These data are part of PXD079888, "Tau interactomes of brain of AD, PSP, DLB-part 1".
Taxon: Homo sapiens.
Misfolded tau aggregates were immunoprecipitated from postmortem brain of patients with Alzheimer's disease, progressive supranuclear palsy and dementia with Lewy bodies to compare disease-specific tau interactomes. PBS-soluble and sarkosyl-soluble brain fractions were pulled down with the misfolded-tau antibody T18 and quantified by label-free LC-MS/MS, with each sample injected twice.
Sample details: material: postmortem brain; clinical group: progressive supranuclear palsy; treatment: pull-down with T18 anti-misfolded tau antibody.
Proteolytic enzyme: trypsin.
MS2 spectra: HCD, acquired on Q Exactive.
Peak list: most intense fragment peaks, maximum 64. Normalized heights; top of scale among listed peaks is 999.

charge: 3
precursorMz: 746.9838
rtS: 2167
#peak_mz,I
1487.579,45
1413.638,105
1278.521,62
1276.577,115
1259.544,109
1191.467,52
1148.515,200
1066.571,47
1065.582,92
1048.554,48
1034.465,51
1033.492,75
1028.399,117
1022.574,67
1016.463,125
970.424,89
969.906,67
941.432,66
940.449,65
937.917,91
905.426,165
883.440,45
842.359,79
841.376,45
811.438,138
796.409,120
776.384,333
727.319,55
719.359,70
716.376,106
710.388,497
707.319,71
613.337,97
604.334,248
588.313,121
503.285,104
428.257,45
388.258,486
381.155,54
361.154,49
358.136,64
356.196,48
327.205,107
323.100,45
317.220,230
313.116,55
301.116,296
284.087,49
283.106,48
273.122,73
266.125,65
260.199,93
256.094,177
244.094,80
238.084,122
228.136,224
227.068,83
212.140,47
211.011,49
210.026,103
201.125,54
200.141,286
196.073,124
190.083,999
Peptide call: no confident match